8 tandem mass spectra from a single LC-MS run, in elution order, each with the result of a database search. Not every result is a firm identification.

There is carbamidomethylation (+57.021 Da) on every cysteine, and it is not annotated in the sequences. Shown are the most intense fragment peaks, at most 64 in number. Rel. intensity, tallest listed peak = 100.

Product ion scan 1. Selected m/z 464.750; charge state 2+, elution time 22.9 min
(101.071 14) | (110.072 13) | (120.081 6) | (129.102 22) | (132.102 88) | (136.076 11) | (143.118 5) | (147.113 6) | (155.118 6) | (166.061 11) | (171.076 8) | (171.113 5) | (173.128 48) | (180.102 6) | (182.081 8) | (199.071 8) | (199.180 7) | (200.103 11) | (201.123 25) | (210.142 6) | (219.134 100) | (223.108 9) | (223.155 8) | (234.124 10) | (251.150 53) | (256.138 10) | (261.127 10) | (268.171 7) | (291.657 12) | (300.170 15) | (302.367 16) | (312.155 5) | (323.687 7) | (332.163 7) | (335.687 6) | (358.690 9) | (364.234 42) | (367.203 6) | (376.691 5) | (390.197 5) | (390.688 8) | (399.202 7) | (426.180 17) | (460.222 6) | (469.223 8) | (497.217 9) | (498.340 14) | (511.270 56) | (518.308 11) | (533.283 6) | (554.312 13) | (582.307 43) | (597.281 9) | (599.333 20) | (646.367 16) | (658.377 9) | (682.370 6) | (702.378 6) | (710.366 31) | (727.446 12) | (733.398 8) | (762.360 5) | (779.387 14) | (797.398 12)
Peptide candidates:
  LHLM[+15.9949]AQSL - almost certain, 99%
Annotated peaks:
| m/z | ion |
|---|---|
| 101.071 | imm(Q) |
| 110.072 | imm(H) |
| 132.102 | y1 |
| 200.103 | int. AQ |
| 201.123 | y2-H2O |
| 219.134 | y2 |
| 223.155 | a2 |
| 251.150 | b2 |
| 256.138 | b4²⁺ |
| 261.127 | int. LM[+15.9949] |
| 291.657 | b5²⁺ |
| 332.163 | int. LM[+15.9949]A |
| 364.234 | b3 |
| 390.197 | b7-H2O²⁺ |
| 390.688 | b7-NH3²⁺ |
| 399.202 | b7²⁺ |
| 460.222 | int. LM[+15.9949]AQ |
| 469.223 | int. HLM[+15.9949]A |
| 511.270 | b4 |
| 518.308 | b5-CH4SO |
| 554.312 | a5 |
| 582.307 | b5 |
| 646.367 | b6-CH4SO |
| 682.370 | a6 |
| 710.366 | b6 |
| 733.398 | b7-CH4SO |
| 779.387 | b7-H2O |
| 797.398 | b7 |

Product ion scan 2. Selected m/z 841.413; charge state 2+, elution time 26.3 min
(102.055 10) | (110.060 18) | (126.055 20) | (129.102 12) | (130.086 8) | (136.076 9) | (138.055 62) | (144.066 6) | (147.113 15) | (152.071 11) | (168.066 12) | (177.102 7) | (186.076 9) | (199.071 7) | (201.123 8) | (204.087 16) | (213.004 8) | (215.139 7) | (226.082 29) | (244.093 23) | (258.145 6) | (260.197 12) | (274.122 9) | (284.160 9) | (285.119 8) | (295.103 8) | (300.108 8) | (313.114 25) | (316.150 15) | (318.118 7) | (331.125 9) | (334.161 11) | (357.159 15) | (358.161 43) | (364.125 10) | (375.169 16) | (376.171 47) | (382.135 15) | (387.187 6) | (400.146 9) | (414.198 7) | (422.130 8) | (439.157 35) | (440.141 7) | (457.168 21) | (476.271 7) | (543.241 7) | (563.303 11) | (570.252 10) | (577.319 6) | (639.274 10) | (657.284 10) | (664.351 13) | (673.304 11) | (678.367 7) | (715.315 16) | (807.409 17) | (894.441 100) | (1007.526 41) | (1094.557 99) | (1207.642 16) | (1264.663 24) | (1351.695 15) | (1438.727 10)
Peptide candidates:
  ENSSGLSISETTSEIK - more likely than not, 80%
  ENSSGLSISE[+14.0157]TSSEIK - less likely, 5%
The evidence is split between these peptides.
Annotated peaks, taking the likeliest candidate:
| m/z | ion |
|---|---|
| 102.055 | a1 |
| 129.102 | y1-H2O |
| 130.086 | y1-NH3 |
| 147.113 | y1 |
| 201.123 | int. LS |
| 226.082 | b2-H2O |
| 244.093 | b2 |
| 258.145 | int. SGL |
| 260.197 | y2 |
| 313.114 | b3-H2O |
| 331.125 | b3 |
| 400.146 | b4-H2O |
| 457.168 | b5-H2O |
| 476.271 | y4 |
| 570.252 | b6-H2O |
| 577.319 | y5 |
| 657.284 | b7-H2O |
| 678.367 | y6 |
| 807.409 | y7 |
| 894.441 | y8 |
| 1007.526 | y9 |
| 1094.557 | y10 |
| 1207.642 | y11 |
| 1264.663 | y12 |
| 1351.695 | y13 |
| 1438.727 | y14 |

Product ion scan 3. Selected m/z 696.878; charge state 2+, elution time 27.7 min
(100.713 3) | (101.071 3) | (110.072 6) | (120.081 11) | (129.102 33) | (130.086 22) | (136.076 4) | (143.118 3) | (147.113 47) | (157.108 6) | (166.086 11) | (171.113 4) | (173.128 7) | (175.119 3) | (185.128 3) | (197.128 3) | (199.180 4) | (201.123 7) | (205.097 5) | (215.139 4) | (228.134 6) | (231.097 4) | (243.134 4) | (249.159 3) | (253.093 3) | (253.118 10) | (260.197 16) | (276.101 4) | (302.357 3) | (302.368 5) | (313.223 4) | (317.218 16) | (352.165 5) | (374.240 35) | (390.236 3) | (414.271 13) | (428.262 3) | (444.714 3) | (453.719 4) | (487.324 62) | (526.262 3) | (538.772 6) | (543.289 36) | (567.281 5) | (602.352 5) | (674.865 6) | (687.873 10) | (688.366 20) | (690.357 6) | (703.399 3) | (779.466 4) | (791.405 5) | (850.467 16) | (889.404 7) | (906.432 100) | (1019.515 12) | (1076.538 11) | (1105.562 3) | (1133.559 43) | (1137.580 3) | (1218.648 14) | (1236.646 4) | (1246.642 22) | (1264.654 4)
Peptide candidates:
  RVTADFTDIGGLK - almost certain, 99%
Annotated peaks:
| m/z | ion |
|---|---|
| 120.081 | imm(F) |
| 129.102 | y1-H2O |
| 130.086 | y1-NH3 |
| 143.118 | int. IG-CO |
| 147.113 | y1 |
| 171.113 | int. IG |
| 173.128 | int. VT-CO |
| 201.123 | int. VT |
| 228.134 | int. IGG |
| 260.197 | y2 |
| 317.218 | y3 |
| 374.240 | y4 |
| 428.262 | b4 |
| 444.714 | b8-H2O²⁺ |
| 453.719 | b8²⁺ |
| 487.324 | y5 |
| 526.262 | b5-NH3 |
| 538.772 | b10²⁺ |
| 543.289 | b5 |
| 567.281 | b11²⁺ |
| 602.352 | y6 |
| 687.873 | p-H2O²⁺ |
| 688.366 | p-NH3²⁺ |
| 690.357 | b6 |
| 703.399 | y7 |
| 791.405 | b7 |
| 850.467 | y8 |
| 889.404 | b8-NH3 |
| 906.432 | b8 |
| 1019.515 | b9 |
| 1076.538 | b10 |
| 1105.562 | a11 |
| 1133.559 | b11 |
| 1137.580 | y11 |
| 1218.648 | y12-H2O |
| 1236.646 | y12 |
| 1246.642 | b12 |

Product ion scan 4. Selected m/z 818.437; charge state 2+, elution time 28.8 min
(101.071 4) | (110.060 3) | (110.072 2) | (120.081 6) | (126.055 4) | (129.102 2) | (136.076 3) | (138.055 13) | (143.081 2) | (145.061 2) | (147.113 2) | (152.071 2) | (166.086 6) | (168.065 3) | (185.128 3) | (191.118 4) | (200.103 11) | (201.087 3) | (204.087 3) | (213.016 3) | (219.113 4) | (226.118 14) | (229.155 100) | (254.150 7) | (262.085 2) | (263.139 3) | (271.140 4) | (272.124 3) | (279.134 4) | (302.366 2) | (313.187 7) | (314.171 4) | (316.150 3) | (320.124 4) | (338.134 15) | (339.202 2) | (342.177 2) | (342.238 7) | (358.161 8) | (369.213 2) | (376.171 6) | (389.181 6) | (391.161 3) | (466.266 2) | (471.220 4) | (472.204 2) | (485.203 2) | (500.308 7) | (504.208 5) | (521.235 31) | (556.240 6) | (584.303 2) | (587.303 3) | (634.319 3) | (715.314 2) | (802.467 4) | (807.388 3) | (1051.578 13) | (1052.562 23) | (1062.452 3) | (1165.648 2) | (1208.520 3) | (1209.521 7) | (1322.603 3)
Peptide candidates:
  AAQAELPPGITPQ[+0.9840]DVK - about even, 45%
Annotated peaks:
| m/z | ion |
|---|---|
| 101.071 | imm(Q) |
| 129.102 | y1-H2O |
| 143.081 | b2 |
| 147.113 | y1 |
| 229.155 | y2-NH3 |
| 271.140 | b3 |
| 314.171 | int. AEL |
| 342.177 | b4 |
| 369.213 | int. PGIT |
| 466.266 | int. PPGIT |
| 471.220 | b5 |
| 584.303 | b6 |
| 587.303 | y5 |
| 1052.562 | y10 |
| 1165.648 | y11 |

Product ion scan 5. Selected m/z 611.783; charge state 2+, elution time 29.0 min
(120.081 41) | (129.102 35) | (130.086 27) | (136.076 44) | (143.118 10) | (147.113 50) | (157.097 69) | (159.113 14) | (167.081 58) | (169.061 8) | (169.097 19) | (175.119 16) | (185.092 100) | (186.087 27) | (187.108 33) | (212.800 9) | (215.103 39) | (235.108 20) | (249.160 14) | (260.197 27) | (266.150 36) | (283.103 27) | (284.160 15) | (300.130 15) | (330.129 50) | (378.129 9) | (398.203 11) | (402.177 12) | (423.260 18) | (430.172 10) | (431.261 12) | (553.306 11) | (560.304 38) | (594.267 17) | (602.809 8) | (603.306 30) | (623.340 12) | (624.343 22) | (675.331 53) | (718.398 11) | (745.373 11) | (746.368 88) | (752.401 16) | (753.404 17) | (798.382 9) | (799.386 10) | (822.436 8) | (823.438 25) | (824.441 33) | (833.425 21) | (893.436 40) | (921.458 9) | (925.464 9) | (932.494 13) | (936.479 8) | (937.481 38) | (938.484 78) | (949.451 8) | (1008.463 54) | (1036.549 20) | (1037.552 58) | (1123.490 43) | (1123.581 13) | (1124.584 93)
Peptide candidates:
  VDDFADEE[+14.0157]LR - highly likely, 85%
Annotated peaks:
| m/z | ion |
|---|---|
| 120.081 | imm(F) |
| 175.119 | y1 |
| 187.108 | a2 |
| 215.103 | b2 |
| 330.129 | b3 |
| 378.129 | int. DDF |
| 431.261 | y3 |
| 560.304 | y4 |
| 675.331 | y5 |
| 746.368 | y6 |
| 893.436 | y7 |
| 1008.463 | y8 |
| 1123.490 | y9 |

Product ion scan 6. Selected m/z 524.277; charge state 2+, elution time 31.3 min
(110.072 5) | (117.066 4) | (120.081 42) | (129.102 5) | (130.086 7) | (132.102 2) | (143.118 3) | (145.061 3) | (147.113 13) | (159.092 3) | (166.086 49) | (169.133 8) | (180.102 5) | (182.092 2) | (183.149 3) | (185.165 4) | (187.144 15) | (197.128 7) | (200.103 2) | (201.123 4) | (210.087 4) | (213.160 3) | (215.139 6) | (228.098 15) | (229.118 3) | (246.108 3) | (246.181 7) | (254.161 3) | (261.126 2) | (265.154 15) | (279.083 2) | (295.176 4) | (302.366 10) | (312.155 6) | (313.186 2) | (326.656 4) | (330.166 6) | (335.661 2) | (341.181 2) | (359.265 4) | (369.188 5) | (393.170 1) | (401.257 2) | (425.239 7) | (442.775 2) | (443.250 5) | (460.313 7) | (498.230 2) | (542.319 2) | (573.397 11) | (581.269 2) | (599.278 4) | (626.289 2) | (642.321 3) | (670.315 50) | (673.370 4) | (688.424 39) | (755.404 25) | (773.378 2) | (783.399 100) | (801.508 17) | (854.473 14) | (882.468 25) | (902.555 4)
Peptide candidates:
  RPDETALVF - almost certain, 99%
Annotated peaks:
| m/z | ion |
|---|---|
| 120.081 | imm(F) |
| 166.086 | y1 |
| 185.165 | int. LV-CO |
| 213.160 | int. LV |
| 254.161 | b2 |
| 265.154 | y2 |
| 326.656 | b6-H2O²⁺ |
| 335.661 | b6²⁺ |
| 369.188 | b3 |
| 498.230 | b4 |
| 581.269 | b5-H2O |
| 599.278 | b5 |
| 642.321 | a6 |
| 670.315 | b6 |
| 755.404 | a7 |
| 783.399 | b7 |
| 854.473 | a8 |
| 882.468 | b8 |

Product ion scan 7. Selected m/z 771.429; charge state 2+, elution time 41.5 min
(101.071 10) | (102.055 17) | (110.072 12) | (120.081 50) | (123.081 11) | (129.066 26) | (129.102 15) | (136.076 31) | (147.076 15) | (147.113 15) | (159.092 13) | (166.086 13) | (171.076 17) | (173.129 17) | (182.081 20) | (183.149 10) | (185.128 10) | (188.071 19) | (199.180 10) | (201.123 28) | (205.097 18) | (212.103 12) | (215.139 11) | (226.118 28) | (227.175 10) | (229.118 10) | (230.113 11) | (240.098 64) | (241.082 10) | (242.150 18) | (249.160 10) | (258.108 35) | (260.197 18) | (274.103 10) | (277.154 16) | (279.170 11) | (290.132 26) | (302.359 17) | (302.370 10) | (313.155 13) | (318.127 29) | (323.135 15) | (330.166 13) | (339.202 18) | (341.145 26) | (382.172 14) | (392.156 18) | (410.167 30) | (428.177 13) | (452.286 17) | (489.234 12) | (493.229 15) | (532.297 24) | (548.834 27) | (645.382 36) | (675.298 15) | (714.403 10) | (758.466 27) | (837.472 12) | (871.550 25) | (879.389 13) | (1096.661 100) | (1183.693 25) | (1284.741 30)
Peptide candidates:
  EQTSPQLIIE[+14.0157]ELK - about even, 45%
  EQTSPQLIIEE[+14.0157]LK - about even, 45%
The peaks do not settle the modification site.
Annotated peaks, taking the likeliest candidate:
| m/z | ion |
|---|---|
| 101.071 | imm(Q) |
| 102.055 | a1 |
| 129.102 | y1-H2O |
| 147.113 | y1 |
| 230.113 | a2 |
| 240.098 | b2-H2O |
| 241.082 | b2-NH3 |
| 258.108 | b2 |
| 260.197 | y2 |
| 339.202 | int. PQL |
| 341.145 | b3-H2O |
| 428.177 | b4-H2O |
| 452.286 | int. PQLI |
| 532.297 | y4 |
| 548.834 | y9²⁺ |
| 645.382 | y5 |
| 758.466 | y6 |
| 871.550 | y7 |
| 1096.661 | y9 |
| 1183.693 | y10 |
| 1284.741 | y11 |

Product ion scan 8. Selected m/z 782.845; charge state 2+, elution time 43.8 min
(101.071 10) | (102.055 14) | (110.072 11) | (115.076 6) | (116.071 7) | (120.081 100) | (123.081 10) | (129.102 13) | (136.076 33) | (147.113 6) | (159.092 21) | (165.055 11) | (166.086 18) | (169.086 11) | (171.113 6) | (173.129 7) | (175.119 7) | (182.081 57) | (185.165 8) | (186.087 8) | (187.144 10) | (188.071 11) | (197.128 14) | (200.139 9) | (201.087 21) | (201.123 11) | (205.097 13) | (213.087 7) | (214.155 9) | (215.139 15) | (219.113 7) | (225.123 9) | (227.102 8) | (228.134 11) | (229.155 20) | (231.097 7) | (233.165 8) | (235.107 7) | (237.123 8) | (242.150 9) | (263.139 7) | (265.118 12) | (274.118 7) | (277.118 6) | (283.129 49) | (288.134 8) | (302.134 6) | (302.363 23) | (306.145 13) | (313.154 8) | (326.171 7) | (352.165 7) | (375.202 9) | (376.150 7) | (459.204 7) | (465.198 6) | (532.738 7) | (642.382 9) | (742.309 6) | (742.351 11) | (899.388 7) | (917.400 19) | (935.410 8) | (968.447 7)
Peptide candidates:
  QLEGDSFASFAETY - about even, 55%
Annotated peaks:
| m/z | ion |
|---|---|
| 101.071 | a1 |
| 102.055 | imm(E) |
| 120.081 | imm(F) |
| 136.076 | imm(Y) |
| 182.081 | y1 |
| 214.155 | a2 |
| 225.123 | b2-NH3 |
| 242.150 | b2 |
| 265.118 | y2-H2O |
| 283.129 | y2 |
| 288.134 | int. SFA-H2O |
| 302.134 | int. AET |
| 306.145 | int. SFA |
| 465.198 | y4-H2O |
| 917.400 | b9-H2O |
| 935.410 | b9 |

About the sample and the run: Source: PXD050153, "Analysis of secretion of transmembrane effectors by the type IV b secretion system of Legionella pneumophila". The sample was obtained from Legionella pneumophila. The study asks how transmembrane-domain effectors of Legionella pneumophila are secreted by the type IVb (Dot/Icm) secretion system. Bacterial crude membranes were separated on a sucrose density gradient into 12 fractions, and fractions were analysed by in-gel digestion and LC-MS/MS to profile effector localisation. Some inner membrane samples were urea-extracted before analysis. Proteins were proteolysed with trypsin. Instrument and fragmentation method: Q Exactive, HCD.